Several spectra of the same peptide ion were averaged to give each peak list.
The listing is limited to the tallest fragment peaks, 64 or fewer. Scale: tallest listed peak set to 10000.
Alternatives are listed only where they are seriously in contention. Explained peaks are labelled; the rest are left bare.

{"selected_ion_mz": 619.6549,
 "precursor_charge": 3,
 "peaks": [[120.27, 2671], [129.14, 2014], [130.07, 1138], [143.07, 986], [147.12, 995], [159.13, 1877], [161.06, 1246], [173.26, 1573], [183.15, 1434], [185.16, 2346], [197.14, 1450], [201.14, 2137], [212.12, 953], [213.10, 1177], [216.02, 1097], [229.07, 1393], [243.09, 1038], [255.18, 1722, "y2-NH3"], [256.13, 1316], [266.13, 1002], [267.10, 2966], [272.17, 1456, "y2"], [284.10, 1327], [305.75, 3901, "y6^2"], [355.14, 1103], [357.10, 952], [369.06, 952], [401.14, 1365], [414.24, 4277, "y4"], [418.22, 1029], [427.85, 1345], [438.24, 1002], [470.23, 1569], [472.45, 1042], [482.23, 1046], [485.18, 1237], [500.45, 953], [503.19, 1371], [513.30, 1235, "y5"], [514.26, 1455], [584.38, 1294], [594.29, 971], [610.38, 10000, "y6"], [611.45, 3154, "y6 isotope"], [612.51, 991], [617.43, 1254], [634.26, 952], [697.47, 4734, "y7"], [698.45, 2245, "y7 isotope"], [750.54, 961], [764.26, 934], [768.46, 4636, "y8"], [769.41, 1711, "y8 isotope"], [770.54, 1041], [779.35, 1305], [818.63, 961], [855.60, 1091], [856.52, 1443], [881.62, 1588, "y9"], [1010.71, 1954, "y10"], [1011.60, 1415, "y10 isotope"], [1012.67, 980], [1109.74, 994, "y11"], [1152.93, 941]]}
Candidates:
1) ASTNSWTVEIASPVAAPR (confidence 0.99)
Molecular formula: C81H129N23O27 | Intensity explained: 41% | Bond coverage: 9 of 17

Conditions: The material is from Zea mays. Fragmentation method: HCD. Fragment tolerance: 0.5 m/z.